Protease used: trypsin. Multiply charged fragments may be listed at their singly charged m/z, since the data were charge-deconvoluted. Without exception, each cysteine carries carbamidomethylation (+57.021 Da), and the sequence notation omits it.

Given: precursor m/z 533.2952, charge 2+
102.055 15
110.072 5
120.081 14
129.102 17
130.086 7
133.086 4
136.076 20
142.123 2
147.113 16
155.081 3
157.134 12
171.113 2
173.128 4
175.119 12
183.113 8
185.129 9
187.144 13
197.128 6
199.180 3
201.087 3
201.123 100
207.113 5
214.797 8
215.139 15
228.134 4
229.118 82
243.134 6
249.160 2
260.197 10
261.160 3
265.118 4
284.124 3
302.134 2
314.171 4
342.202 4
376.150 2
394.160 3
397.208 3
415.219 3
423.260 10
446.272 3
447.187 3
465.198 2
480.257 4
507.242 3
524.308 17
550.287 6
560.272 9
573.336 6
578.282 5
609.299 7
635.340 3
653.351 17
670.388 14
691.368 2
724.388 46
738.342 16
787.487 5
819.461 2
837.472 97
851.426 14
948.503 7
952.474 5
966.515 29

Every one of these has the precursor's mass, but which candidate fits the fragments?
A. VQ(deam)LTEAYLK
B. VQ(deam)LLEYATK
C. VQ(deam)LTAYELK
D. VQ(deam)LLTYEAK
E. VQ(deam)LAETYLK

Best fit: E

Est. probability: 0.99
Explained peaks: 102.055 Imm-E; 129.102 y1-H2O; 130.086 y1-NH3; 136.076 Imm-Y; 147.113 y1; 157.134 int(LA-CO); 185.129 int(LA); 201.087 int(AE); 201.123 a2; 215.139 int(Q(deam)L-CO); 229.118 b2; 243.134 int(Q(deam)L); 260.197 y2; 265.118 int(TY); 284.124 int(AET-H2O); 302.134 int(AET); 314.171 int(Q(deam)LA); 342.202 b3; 376.150 int(ETY-H2O); 394.160 int(ETY); 415.219 int(LAET); 423.260 y3; 465.198 int(AETY); 507.242 int(ETYL); 524.308 y4; 635.340 y5-H2O; 653.351 y5; 724.388 y6; 819.461 y7-H2O; 837.472 y7; 948.503 y8-H2O; 966.515 y8